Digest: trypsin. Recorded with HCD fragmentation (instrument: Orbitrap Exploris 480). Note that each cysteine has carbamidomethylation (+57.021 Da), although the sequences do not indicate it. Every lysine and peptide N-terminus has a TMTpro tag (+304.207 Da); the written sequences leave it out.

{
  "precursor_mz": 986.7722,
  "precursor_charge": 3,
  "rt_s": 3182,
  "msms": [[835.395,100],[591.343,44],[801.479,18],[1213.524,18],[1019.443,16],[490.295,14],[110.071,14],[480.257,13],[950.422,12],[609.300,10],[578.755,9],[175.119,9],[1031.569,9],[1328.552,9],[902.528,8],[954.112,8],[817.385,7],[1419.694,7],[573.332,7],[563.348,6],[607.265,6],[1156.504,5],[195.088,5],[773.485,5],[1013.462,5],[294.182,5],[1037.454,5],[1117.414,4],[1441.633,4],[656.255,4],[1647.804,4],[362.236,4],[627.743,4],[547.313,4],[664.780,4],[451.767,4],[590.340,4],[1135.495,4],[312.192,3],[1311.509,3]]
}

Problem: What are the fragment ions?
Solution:
* 175.119 = y1
* 480.257 = y4
* 609.300 = y5
* 835.395 = y7
* 950.422 = y8
* 1117.414 = y9
* 627.743 = y10^2
* 1311.509 = y11
* 656.255 = y11^2
* 362.236 = b1
* 490.295 = b2
* 591.343 = b3
* 801.479 = b5
* 902.528 = b6
* 1031.569 = b7
* 1419.694 = b11
* 1647.804 = b13
* 817.385 = y7-H2O
* 1019.443 = y9-H3PO4
* 1156.504 = y10-H3PO4
* 578.755 = y10-H3PO4^2
* 1213.524 = y11-H3PO4
* 607.265 = y11-H3PO4^2
* 1328.552 = y12-H3PO4
* 664.780 = y12-H3PO4^2
* 1441.633 = y13-H3PO4
* 1135.495 = y21-H3PO4^2
* 573.332 = b3-H2O
* 1013.462 = b17-H3PO4^2
* 563.348 = a3
* 773.485 = a5
* 954.112 = prec-H3PO4^3
* 195.088 = int GH
* 294.182 = int TPL-H2O
* 312.192 = int TPL
* 110.071 = Imm-H

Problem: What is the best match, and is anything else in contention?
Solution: GQTPLTEGSEDLDGHS(+79.97)DPEESFAR
Probability correct: 0.99